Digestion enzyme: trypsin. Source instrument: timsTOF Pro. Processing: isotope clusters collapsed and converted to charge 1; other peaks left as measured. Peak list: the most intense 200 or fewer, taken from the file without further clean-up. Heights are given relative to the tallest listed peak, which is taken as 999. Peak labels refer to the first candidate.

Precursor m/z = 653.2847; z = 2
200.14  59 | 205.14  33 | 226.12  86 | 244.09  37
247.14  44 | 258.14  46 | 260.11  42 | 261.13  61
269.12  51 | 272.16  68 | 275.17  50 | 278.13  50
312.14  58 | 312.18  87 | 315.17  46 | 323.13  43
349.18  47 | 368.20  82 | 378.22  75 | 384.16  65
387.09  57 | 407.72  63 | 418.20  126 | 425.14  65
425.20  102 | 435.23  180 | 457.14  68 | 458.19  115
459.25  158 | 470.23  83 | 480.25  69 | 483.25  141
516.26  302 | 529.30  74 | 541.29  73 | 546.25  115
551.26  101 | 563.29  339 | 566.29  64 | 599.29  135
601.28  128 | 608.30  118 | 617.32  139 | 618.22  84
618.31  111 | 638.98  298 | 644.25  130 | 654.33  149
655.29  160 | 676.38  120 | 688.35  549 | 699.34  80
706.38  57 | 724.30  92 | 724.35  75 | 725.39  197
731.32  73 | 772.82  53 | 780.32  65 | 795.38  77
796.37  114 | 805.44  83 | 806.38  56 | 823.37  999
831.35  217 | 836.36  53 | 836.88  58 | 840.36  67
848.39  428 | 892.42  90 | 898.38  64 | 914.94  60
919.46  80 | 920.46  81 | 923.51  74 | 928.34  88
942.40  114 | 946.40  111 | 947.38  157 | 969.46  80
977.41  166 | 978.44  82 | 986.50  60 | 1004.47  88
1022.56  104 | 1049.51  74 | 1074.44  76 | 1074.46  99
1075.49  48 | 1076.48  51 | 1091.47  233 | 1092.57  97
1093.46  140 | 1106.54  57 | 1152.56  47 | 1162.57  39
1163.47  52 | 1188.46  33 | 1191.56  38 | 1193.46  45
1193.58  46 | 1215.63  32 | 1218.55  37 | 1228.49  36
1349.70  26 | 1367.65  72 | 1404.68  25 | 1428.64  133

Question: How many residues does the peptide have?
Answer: Its length is 11 residues.

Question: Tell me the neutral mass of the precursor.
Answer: It is 1304.555 Da, since (m/z − 1.00728) × 2 gives that value.

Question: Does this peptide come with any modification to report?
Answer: Yes, carbamidomethylation on C5.

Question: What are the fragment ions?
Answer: 312.18 y2, 458.19 b4, 459.25 y3, 516.26 y4, 617.32 y5, 618.22 b5, 688.35 y6, 831.35 y7-NH3, 848.39 y7, 977.41 y8, 1074.44 y9-NH3, 1091.47 y9

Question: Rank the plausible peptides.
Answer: DVNEC(+57.02)ATGFHR
Posterior probability: 99%

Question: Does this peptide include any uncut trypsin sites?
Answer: There are none.